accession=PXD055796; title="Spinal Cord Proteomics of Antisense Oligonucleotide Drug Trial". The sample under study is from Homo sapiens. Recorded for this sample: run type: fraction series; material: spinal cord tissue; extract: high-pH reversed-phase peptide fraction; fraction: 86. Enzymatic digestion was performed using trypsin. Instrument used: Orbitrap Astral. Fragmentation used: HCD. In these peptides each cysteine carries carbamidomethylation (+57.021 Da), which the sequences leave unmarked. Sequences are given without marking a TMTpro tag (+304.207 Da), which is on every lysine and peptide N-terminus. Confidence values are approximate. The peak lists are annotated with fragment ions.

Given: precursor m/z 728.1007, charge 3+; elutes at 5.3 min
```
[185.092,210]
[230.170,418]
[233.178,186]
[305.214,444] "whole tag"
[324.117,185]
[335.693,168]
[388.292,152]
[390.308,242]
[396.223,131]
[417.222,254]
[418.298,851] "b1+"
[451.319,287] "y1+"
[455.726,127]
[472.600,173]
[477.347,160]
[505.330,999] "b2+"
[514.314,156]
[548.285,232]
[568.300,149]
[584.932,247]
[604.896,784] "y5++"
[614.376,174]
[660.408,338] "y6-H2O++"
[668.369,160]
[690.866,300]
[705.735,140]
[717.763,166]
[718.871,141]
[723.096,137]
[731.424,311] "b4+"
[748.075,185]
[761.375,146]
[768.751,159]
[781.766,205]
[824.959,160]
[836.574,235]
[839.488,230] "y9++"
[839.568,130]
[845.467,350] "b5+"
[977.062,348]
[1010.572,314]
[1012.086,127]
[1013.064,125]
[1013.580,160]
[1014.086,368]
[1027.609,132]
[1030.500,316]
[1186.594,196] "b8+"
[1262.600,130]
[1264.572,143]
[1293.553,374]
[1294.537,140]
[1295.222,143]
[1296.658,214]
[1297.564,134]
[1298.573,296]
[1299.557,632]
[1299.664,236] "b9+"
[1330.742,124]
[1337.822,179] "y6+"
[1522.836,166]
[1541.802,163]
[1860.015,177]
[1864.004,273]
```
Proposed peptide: LSPENEPDLKK (high)
Modified residues: only the fixed ones; Molecular formula: C79[13C]21H167N17[15N]6O29; Monoisotopic mass: 2181.2827 Da; Precursor error: -1.1 ppm; Cleavages seen: 8 of 10; Organism: Homo sapiens; Measured neutral mass: 2181.280 Da; Residues whose order the peaks leave open: P3-E4, P7-D8